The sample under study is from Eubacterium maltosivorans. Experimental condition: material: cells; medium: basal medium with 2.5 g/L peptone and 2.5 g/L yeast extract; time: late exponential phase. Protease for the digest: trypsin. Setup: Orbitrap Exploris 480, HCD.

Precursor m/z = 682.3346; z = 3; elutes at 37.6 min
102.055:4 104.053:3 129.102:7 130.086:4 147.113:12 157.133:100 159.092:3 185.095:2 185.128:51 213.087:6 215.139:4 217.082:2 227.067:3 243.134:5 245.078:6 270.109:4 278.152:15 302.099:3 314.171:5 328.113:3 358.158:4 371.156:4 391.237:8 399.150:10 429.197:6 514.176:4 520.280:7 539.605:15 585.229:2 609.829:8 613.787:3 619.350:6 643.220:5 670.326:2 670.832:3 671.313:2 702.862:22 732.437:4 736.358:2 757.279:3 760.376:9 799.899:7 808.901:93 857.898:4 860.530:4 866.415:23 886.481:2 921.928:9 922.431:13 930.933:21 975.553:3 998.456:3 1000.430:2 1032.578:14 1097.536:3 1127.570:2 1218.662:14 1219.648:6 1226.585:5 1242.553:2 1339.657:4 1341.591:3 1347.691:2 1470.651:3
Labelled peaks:
- y1 +K, 147.11
- y2 +M, 278.15
- y3 +L, 391.24
- y4 +E, 520.28
- y5 +V, 619.35
- y6 +I, 732.44
- y7 +K, 860.53
- y8 +D, 975.55
- y9 +G, 1032.58
- y10 +W, 1218.66
- y10(2+), 609.83
- y11 +E, 1347.69
- y12(2+) +G, 702.86
- y13(2+) +D, 760.38
- y14(2+) +P, 808.90
- y15(2+) +D, 866.42
- y16(2+) +E, 930.93
- b2 +AL, 185.13
- b3 +E, 314.17
- b4 +D, 429.20
- y1-H2O, 129.10
- y1-NH3, 130.09
- y14-H2O(2+), 799.90
- y15-NH3(2+), 857.90
- y16-H2O(2+), 921.93
- y16-NH3(2+), 922.43
- a2, 157.13
- internal DP, 213.09
- internal LE-CO, 215.14
- internal ED-CO, 217.08
- internal ED-H2O, 227.07
- internal LE, 243.13
- internal ED, 245.08
- internal PDG, 270.11
- internal DGE, 302.10
- internal DPD, 328.11
- internal LED, 358.16
- internal PDGE, 399.15
- internal PDGEW, 585.23
- imm. E, 102.06
- imm. M, 104.05
- imm. W, 159.09
Candidate peptides:
  ALEDPDGEWGDKIVELMK - confident, 99%
Chemical formula: C90H141N21O31S; Calculated mass: 2043.9823 Da; Intensity explained: 86%; Backbone bonds with an ion: 16 of 17; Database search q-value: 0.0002; Protein: Elongation factor Tu (tuf, A0A2A5TGZ6); Residues: 179-196; Organism: Eubacterium maltosivorans; Measured neutral mass: 2043.982 Da; Order not fixed by the main ion series: A1-L2